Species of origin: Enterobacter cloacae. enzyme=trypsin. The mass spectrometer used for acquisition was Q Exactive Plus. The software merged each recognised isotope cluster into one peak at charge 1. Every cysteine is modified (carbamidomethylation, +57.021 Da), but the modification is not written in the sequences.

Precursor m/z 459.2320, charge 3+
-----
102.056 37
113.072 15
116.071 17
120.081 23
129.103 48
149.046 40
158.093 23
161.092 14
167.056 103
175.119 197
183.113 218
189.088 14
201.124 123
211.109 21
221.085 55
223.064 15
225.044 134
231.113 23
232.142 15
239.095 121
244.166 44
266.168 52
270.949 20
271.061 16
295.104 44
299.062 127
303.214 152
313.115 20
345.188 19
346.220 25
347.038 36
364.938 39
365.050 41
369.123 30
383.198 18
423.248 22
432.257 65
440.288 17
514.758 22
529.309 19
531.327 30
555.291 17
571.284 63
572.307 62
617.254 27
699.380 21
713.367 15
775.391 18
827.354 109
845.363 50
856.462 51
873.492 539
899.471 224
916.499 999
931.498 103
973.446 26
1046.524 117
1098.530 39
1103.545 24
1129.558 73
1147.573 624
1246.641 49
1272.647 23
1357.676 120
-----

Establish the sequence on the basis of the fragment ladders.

Precursor m/z 459.2320, charge 3+, neutral mass 1374.674 Da.

The y series goes from the C-terminus, and its starting value is water plus a proton (19.018):
y1 175.119: +156.101 = R
y2 303.214: +128.095 = K
y3 432.257: +129.043 = E
y4 531.327: +99.070 = V
y6 775.391: +244.064 = possibly D + E (order not shown)
y7 931.498: +156.107 = R
y8 1046.524: +115.026 = D
y9 1147.573: +101.049 = T
y10 1246.641: +99.068 = V
MH+ exceeds the last y ion by 129.04, corresponding to E

Result: EVTDR[gap 244.064]VEKR, incomplete where a mass is shown.

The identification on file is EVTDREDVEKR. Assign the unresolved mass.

244.064: ED, 244.070 by calculation
Peptide mass: 1374.674 Da (calculated).

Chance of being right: 99%
Assigned peaks:
y1	175.119
y2	303.214
y3	432.257
y4	531.327
y4++	266.168
y6	775.391
y7	931.498
y8	1046.524
y9	1147.573
y9+++	383.198
y10	1246.641
b7	845.363
y1-NH3	158.093
y8-H2O++	514.758
y9-H2O	1129.558
b2-H2O	211.109
b7-H2O	827.354
a1	102.056
a2	201.124